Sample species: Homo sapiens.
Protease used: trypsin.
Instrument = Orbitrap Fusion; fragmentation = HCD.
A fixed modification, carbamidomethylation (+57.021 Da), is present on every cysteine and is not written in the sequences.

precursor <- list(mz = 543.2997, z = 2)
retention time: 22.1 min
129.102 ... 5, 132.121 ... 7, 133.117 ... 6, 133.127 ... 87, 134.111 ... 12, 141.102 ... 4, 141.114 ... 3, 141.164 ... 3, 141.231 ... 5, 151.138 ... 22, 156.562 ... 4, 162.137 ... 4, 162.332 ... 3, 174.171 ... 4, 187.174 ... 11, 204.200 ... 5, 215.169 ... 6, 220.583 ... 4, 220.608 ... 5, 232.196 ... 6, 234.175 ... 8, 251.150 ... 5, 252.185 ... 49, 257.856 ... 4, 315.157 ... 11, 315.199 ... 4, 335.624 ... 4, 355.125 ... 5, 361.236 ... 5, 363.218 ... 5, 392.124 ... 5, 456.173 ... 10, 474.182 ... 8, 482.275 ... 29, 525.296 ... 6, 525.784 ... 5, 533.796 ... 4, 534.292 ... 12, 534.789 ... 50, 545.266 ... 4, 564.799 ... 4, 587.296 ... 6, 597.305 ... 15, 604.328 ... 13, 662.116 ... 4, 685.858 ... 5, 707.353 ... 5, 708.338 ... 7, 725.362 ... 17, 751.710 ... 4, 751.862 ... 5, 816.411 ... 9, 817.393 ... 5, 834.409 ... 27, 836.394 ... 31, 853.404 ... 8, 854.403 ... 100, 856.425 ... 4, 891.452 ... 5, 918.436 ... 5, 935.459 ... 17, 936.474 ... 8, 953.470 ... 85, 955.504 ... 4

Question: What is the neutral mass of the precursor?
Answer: The calculation (m/z − 1.00728) × 2 returns 1084.585 Da.

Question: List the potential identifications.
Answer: K(+4)VEQDTETK(+4)
Estimated probability: 0.99

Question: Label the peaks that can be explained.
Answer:
133.13	y1-H2O
134.11	y1-NH3
151.14	y1
204.20	a2
215.17	b2-NH3
232.20	b2
234.18	y2-H2O
252.19	y2
361.24	b3
363.22	y3-H2O
474.18	internal-EQDT
482.28	y4
534.29	parent-H2O++
534.79	parent-NH3++
587.30	b5-NH3
597.31	y5
604.33	b5
707.35	y6-H2O
708.34	y6-NH3
725.36	y6
816.41	b7-H2O
817.39	b7-NH3
834.41	b7
836.39	y7-H2O
854.40	y7
918.44	b8-NH3
935.46	b8
953.47	y8

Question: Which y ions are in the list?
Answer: y1, y2, y4, y5, y6, y7 and y8.

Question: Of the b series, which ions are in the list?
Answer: b2, b3, b5, b7 and b8.